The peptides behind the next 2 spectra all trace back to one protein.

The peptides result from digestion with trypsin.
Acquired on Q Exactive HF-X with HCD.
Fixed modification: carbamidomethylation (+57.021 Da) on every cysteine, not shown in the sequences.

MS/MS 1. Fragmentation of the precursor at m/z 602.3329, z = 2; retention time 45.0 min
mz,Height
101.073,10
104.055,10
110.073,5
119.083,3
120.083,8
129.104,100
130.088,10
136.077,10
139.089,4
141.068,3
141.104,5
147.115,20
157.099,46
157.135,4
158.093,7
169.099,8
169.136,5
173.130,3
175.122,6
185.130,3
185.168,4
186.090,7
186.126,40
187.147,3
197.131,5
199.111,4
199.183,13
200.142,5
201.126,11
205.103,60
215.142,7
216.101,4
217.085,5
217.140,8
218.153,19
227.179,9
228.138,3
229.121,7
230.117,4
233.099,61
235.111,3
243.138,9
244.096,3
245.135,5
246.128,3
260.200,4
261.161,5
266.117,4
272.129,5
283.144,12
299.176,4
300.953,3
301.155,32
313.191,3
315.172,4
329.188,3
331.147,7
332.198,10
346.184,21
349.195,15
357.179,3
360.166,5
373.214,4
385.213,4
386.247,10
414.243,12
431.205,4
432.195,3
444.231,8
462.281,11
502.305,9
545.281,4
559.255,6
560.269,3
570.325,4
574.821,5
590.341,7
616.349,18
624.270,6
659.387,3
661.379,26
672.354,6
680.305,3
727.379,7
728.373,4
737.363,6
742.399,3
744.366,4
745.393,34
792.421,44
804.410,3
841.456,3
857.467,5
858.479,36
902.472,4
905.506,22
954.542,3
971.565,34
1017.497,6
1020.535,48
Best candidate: TMLLENGLNAK
Confidence in the match: near certain
Next best: none close
Marked peaks: 147.115 [y1], 218.153 [y2], 332.198 [y3], 502.305 [y5], 616.349 [y6], 745.393 [y7], 858.479 [y8], 971.565 [y9], 233.099 [b2], 346.184 [b3], 129.104 [y1-H2O], 130.088 [y1-NH3], 200.142 [y2-H2O], 201.126 [y2-NH3], 315.172 [y3-NH3], 727.379 [y7-H2O], 728.373 [y7-NH3], 841.456 [y8-NH3], 954.542 [y9-NH3], 205.103 [a2], 299.176 [internal LNA], 357.179 [internal LEN], 104.055 [immonium M]

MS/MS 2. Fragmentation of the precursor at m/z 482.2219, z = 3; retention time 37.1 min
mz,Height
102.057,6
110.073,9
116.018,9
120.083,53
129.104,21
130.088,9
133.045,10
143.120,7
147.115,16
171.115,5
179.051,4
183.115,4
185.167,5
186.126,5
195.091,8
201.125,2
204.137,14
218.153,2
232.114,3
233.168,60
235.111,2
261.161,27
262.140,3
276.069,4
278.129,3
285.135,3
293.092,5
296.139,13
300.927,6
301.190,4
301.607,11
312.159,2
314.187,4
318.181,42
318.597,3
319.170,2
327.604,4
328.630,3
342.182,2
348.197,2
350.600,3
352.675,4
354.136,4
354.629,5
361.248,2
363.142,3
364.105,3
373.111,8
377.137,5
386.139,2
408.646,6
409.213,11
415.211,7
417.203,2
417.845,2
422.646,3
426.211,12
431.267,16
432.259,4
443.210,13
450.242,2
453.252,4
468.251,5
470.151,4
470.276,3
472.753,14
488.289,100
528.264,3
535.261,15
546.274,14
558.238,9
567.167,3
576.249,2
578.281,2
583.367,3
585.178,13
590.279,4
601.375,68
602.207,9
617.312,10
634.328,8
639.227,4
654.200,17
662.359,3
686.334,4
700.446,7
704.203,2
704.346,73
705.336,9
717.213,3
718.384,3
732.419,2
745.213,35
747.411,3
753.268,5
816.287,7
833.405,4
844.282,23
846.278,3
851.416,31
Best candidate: GHN(+0.98)CDCVIGLGGGK
Confidence in the match: near certain
Next best: none close
Marked peaks: 147.115 [y1], 204.137 [y2], 261.161 [y3], 318.181 [y4], 431.267 [y5], 488.289 [y6], 601.375 [y7], 301.190 [y7++], 700.446 [y8], 195.091 [b2], 470.151 [b4], 585.178 [b5], 293.092 [b5++], 745.213 [b6], 373.111 [b6++], 844.282 [b7], 422.646 [b7++], 129.104 [y1-H2O], 130.088 [y1-NH3], 186.126 [y2-H2O], 567.167 [b5-H2O], 364.105 [b6-H2O++], 717.213 [a6], 816.287 [a7], 110.073 [immonium H], 133.045 [immonium C(cam)]

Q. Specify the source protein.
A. Glycerol dehydrogenase (RAK27_13715, A0AAW9K559, Carnobacterium maltaromaticum).

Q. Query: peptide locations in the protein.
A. GHNCDCVIGLGGGK (82-95), TMLLENGLNAK (218-228).

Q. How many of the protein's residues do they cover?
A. 7% (25 of 377 residues).